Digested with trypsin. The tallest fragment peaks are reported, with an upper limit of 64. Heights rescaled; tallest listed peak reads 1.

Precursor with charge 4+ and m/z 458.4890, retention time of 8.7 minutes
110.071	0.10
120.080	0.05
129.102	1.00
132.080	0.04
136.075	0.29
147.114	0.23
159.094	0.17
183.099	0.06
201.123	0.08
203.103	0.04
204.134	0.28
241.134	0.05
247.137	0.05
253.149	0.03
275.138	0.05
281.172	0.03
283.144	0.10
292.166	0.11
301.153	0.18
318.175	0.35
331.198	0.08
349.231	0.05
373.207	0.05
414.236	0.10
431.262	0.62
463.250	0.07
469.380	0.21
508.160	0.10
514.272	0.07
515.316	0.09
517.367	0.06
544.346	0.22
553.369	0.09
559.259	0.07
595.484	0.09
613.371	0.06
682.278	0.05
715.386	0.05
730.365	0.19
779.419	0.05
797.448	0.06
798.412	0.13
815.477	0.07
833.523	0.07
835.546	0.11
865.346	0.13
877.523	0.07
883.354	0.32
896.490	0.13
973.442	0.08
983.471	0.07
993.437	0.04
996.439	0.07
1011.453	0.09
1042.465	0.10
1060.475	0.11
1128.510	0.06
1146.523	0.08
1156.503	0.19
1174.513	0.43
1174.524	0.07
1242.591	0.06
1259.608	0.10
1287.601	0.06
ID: YKGEVSHDGSNLIINGK
How sure: near certain
Chemical formula: C79H127N23O27
Theoretical neutral mass: 1829.9272 Da
Share of listed intensity explained: 56%
Backbone bonds with an ion: 9 of 16
Stretches of unproven order: Y1-K2, G3-G9
Peak assignments: y1 +K (147.114) | y2 +G (204.134) | y3 +N (318.175) | y4 +I (431.262) | y5 +I (544.346) | b2 +YK (292.166) | b9 (973.442) | b10 +S (1060.475) | b11 +N (1174.513) | b12 +L (1287.601) | y1-H2O (129.102) | y3-NH3 (301.153) | y4-NH3 (414.236) | b2-NH3 (275.138) | b10-H2O (1042.465) | b11-H2O (1156.503) | a11 (1146.523) | a12 (1259.608) | immonium H (110.071) | immonium Y (136.075)